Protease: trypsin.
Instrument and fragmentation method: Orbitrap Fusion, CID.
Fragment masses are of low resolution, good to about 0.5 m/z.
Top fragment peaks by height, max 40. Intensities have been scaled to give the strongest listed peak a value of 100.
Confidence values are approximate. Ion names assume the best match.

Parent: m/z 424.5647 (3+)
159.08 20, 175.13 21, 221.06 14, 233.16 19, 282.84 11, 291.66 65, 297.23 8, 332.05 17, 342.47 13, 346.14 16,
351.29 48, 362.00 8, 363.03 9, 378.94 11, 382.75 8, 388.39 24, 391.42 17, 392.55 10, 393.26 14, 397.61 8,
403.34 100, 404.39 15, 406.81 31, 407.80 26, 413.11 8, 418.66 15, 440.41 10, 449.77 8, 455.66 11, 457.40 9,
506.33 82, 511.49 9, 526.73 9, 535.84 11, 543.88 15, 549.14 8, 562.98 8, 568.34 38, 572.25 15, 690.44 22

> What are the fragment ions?
175.13 [y1], 233.16 [a2 or y6^3+], 291.66 [y5^2+], 362.00 [b3], 440.41 [y3], 455.66 [y8^2+], 506.33 [y9^2+], 511.49 [y4], 549.14 [b10^2+], 562.98 [y10^2+], 690.44 [b6]

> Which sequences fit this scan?
1. M(+15.99)LTGRDAAHKR (0.99)

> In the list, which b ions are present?
b3, b6 and b10.